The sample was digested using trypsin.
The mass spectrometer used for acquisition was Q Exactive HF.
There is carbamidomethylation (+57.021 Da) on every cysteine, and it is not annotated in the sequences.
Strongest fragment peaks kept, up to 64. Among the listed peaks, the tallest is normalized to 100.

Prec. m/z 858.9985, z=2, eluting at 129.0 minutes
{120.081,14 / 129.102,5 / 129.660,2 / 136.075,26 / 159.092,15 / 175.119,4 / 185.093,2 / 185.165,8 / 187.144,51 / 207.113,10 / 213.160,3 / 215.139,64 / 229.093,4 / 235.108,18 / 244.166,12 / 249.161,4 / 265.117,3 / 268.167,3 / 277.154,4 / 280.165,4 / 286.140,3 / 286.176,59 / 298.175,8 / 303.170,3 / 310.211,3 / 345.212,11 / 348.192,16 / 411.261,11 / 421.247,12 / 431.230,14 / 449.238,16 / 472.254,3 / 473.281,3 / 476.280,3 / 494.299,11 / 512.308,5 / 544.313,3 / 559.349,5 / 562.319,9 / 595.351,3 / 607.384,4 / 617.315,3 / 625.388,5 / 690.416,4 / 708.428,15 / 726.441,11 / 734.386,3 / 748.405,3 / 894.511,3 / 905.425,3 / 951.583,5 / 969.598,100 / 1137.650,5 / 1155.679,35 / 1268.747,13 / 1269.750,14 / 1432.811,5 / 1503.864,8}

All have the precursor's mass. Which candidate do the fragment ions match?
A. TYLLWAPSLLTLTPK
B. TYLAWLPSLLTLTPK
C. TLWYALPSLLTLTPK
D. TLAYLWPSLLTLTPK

D - TLAYLWPSLLTLTPK. b and y ion matches: 6 for A, 8 for B, 6 for C and 11 for D.

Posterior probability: 0.99
Peak annotations:
969.598: y9
215.139: b2
286.176: b3
187.144: a2
1155.679: y10
136.075: immonium Y
235.108: int(AY)
348.192: int(LAY)
449.238: b4
159.092: immonium W
431.230: b4-18
1269.750: y11 isotope
1268.747: y11
421.247: a4
244.166: y2
411.261: int(PSLL)
345.212: y3
207.113: int(AY-28)
562.319: b5
298.175: int(PSL)
512.308: int(PSLLT)
559.349: y5
129.102: y1-18
951.583: y9-18
1137.650: y10-18
625.388: int(PSLLTL)
280.165: int(PSL-18)
249.161: int(YL-28)
277.154: int(YL)
544.313: b5-18
748.405: b6
268.167: b3-18
185.093: int(PS)